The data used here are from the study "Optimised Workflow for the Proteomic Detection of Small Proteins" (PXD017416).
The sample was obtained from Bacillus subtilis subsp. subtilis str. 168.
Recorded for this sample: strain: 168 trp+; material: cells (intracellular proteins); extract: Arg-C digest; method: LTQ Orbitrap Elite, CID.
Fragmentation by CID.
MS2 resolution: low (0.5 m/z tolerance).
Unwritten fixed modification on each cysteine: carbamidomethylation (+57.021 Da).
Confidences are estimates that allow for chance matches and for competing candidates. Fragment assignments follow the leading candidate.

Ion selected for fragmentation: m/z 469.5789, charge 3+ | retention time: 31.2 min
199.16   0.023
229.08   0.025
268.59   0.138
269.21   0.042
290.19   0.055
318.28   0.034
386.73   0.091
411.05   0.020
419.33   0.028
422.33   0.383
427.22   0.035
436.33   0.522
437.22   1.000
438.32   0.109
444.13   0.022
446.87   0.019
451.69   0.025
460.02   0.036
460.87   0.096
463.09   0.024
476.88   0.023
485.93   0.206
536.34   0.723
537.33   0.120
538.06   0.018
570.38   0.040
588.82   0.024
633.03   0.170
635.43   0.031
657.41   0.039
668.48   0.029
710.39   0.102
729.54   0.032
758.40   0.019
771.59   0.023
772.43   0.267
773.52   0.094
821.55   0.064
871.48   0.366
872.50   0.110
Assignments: b_5^2+ (229.08), y_4^2+ (268.59), y_2 (290.19), y_5^2+ (318.28), b_8^2+ (386.73), y_11^3+ (422.33), b_9-18^2+ (427.22), b_9^2+ (436.33), y_3 (437.22), y_3 isotope (438.32), b_10-18^2+ (476.88), b_10^2+ (485.93), y_4 (536.34), y_4 isotope (537.33), b_6 (570.38), y_11^2+ (633.03), y_5 (635.43), b_7 (657.41), y_12^2+ (668.48), b_8 (772.43), b_8 isotope (773.52), b_9 (871.48), b_9 isotope (872.50)
Peptide call: AAEKGISDVVFDR (very high)
Modifications: none
Calculated monoisotopic mass: 1405.7201 Da
Explained intensity: 88%
Bonds covered: 9 of 12
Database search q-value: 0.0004
Source protein: Large ribosomal subunit protein uL18 (rplR, P46899)
Protein's organism: Bacillus subtilis
Order not fixed by the main ion series: E3-G5, D12-R13